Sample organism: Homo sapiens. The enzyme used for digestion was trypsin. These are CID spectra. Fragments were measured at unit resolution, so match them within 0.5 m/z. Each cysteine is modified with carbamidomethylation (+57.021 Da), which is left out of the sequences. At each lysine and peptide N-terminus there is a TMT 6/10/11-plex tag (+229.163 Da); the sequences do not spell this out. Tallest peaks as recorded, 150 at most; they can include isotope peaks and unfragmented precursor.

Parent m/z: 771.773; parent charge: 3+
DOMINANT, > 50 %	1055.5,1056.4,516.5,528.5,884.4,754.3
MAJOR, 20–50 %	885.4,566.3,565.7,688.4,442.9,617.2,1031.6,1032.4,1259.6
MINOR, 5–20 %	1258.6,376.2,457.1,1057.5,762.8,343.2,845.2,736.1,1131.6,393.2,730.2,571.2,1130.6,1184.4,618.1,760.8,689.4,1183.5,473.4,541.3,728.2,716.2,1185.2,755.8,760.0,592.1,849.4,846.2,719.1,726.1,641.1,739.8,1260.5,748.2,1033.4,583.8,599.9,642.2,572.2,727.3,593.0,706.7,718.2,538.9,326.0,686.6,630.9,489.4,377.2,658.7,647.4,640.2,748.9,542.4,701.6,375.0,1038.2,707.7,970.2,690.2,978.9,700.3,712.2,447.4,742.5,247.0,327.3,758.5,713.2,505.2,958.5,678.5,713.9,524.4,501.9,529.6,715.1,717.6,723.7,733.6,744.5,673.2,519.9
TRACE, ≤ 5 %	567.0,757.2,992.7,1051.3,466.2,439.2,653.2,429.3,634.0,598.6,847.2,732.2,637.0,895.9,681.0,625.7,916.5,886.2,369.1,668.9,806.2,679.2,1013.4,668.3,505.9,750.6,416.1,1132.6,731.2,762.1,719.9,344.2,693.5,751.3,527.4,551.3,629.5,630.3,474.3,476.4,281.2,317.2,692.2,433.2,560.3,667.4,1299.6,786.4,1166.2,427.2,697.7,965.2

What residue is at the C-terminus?
Arginine (R).

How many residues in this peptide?
18 residues long.

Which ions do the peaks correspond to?
343.2 y3
457.1 y4
617.2 y5
730.2 y6
845.2 y7
1055.5 y9
528.5 y9(2+)
1183.5 y10
592.1 y10(2+)
541.3 b3
688.4 b4
393.2 b5(2+)
884.4 b6
442.9 b6(2+)
1031.6 b7
516.5 b7(2+)
1130.6 b8
1258.6 b9
849.4 b13(2+)
755.8 y13-H2O(2+)
618.1 y5 iso1
689.4 b4 iso1
731.2 y6 iso1
846.2 y7 iso1

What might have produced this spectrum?
VLVFPVFVQPLDLCNPAR [secure, 99%]

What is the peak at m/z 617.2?
Ion: y5. m/z: 617.2. Corresponds to the last 5 residues (CNPAR), charge 1+.

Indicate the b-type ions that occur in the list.
b3, b4, b5, b6, b7, b8, b9 and b13.